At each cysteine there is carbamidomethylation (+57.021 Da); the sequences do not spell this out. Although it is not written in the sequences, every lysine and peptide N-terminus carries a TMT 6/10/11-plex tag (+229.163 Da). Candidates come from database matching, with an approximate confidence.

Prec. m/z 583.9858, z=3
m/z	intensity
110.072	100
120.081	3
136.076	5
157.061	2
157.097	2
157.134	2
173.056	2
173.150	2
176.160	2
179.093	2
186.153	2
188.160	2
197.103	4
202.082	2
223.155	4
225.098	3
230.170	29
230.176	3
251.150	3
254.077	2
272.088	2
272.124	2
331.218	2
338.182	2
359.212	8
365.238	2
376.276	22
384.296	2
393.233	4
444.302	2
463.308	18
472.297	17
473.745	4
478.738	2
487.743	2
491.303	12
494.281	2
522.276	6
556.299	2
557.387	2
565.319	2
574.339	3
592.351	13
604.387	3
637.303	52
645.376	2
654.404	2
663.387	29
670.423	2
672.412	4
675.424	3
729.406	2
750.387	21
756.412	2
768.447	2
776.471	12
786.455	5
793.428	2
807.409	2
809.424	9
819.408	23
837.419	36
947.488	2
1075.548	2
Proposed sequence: YEDLSHLAESK 99%
Modified residues: only the fixed ones
Formula: C72[13C]8H126N16[15N]2O25
Explained intensity: 78%
Bonds covered: 10 of 10
Observed mass: 1748.936 Da
Residues the ladder does not order: none
Fragment annotation: 110.072 = immonium H | 637.303 = b_3 | 837.419 = b_5 | 230.170 = cleaved tag | 663.387 = y_4 | 819.408 = b_5-H2O | 376.276 = y_1 | 750.387 = b_4 | 463.308 = y_2 | 592.351 = y_3 | 776.471 = y_5 | 809.424 = a_5 | 522.276 = b_2 | 136.076 = immonium Y | 223.155 = y_2-H2O++ | 393.233 = b_1 | 197.103 = int SH-CO | 574.339 = y_3-H2O | 251.150 = int HL | 225.098 = int SH | 487.743 = b_6++ | 645.376 = y_4-H2O | 494.281 = a_2 | 478.738 = b_6-H2O++ | 338.182 = int LSH | 365.238 = a_1

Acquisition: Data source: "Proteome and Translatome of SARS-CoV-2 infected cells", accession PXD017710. Organism of origin: Homo sapiens. The sample: run type: fraction series; material: cells; fraction: 3. The proteins were cleaved with trypsin. For these measurements the instrument was Q Exactive HF and fragmentation was done by HCD.